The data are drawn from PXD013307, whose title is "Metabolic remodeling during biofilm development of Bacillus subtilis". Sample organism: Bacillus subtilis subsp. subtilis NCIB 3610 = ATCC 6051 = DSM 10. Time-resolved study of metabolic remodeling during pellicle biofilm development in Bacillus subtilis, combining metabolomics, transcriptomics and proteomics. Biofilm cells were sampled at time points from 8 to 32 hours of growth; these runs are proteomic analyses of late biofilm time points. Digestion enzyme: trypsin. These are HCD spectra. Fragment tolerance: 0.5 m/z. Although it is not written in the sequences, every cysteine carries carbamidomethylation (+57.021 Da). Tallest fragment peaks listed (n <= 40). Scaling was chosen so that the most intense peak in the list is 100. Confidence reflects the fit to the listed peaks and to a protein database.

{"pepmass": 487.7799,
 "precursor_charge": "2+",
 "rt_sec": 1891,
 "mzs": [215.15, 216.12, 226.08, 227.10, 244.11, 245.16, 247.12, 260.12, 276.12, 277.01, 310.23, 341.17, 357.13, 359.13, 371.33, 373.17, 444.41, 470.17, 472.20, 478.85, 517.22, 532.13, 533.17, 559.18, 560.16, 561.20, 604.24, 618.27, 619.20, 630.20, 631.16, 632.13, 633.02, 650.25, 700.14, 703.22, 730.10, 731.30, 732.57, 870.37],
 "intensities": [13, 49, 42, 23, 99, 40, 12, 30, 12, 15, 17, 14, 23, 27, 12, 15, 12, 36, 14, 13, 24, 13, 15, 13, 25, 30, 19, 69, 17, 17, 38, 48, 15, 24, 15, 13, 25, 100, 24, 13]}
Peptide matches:
  NELTSAVIK (99%)
Modifications: none | Elemental formula: C42H75N11O15 | Calculated monoisotopic mass: 973.5444 Da | Bond coverage: 5 of 8 | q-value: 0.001 | Taxon: Bacillus subtilis | Observed mass: 973.545 Da
Fragment annotation: 731.30 y7 | 244.11 b2 | 618.27 y6 | 216.12 a2 or y4++ | 226.08 b2-H2O | 260.12 y2 | 359.13 y3 | 517.22 y5 | 357.13 b3 | 619.20 y6 13C | 341.17 y3-H2O | 478.85 p-H2O++